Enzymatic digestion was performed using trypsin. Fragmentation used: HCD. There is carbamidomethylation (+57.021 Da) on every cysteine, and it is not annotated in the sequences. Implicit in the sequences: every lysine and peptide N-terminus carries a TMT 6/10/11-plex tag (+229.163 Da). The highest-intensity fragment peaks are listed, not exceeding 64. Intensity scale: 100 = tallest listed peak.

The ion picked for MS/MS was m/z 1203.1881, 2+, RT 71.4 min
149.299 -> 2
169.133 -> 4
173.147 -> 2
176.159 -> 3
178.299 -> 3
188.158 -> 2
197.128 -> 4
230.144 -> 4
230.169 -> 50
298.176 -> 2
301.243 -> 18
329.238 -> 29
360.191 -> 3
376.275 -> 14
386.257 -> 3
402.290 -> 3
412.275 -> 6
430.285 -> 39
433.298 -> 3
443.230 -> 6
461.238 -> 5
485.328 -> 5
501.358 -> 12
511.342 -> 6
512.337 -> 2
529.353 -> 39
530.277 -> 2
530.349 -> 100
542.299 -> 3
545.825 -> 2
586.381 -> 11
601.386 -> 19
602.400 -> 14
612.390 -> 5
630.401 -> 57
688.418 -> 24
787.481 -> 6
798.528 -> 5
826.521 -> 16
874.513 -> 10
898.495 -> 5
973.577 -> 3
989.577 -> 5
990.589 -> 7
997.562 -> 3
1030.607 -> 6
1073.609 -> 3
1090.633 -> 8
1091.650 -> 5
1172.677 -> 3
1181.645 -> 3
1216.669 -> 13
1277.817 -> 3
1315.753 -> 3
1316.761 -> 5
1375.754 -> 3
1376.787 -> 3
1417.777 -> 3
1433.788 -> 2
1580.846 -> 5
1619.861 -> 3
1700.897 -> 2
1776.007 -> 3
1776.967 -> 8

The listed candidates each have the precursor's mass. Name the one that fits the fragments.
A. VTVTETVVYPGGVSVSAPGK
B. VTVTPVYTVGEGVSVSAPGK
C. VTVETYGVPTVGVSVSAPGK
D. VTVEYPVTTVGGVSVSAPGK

Candidate B, VTVTPVYTVGEGVSVSAPGK. Matches among the b and y ions: 15 for A, 18 for B, 13 for C and 13 for D.

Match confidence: near certain, 99%
Explained peaks:
* 169.133 = PV-CO internal
* 197.128 = PV internal
* 230.169 = tag ion
* 298.176 = VTP internal
* 301.243 = a1
* 329.238 = b1
* 360.191 = PVY internal
* 376.275 = y1
* 402.290 = a2
* 412.275 = b2-H2O
* 430.285 = b2
* 433.298 = y2
* 461.238 = TPVY internal
* 501.358 = a3
* 511.342 = b3-H2O
* 512.337 = y3-H2O
* 529.353 = b3
* 530.349 = y3
* 601.386 = y4
* 612.390 = b4-H2O
* 630.401 = b4
* 688.418 = y5
* 787.481 = y6
* 798.528 = a6
* 826.521 = b6
* 874.513 = y7
* 973.577 = y8
* 989.577 = b7
* 990.589 = b7 M+1
* 1030.607 = y9
* 1090.633 = b8
* 1216.669 = y11
* 1375.754 = b11